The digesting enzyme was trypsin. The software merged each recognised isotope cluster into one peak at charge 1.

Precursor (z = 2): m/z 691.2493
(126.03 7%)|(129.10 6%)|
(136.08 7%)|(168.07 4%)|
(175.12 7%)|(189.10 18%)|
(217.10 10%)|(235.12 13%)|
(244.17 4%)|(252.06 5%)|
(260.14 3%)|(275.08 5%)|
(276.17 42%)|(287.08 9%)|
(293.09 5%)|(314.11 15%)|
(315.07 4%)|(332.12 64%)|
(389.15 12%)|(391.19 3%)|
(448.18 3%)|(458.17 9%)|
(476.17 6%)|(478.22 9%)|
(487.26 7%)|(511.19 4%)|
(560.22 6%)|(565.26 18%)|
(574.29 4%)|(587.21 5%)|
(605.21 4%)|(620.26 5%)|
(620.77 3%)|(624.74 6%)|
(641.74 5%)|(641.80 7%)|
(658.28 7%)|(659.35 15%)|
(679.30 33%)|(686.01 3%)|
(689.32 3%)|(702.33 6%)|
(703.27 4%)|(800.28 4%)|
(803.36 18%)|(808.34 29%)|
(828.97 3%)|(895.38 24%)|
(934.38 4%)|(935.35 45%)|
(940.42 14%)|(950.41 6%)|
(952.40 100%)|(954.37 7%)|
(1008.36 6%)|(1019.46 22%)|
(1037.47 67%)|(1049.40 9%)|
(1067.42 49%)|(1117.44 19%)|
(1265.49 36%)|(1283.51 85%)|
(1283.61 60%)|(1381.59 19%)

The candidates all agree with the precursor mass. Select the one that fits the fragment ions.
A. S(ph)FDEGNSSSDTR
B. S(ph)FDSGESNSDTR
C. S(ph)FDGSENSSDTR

C, S(ph)FDGSENSSDTR. Per candidate, the matched b and y ions number 8 for A, 9 for B and 11 for C.

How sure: confident, 99%
Peak labels: 175.12 (y1+) | 217.10 (b2-H3PO4+) | 276.17 (y2+) | 287.08 (a2+) | 315.07 (b2+) | 332.12 (b3-H3PO4+) | 389.15 (b4-H3PO4+) | 391.19 (y3+) | 476.17 (b5-H3PO4+) | 478.22 (y4+) | 565.26 (y5+) | 679.30 (y6+) | 808.34 (y7+) | 895.38 (y8+) | 934.38 (y9-H2O+) | 952.40 (y9+) | 1008.36 (b10-H3PO4+) | 1067.42 (y10+)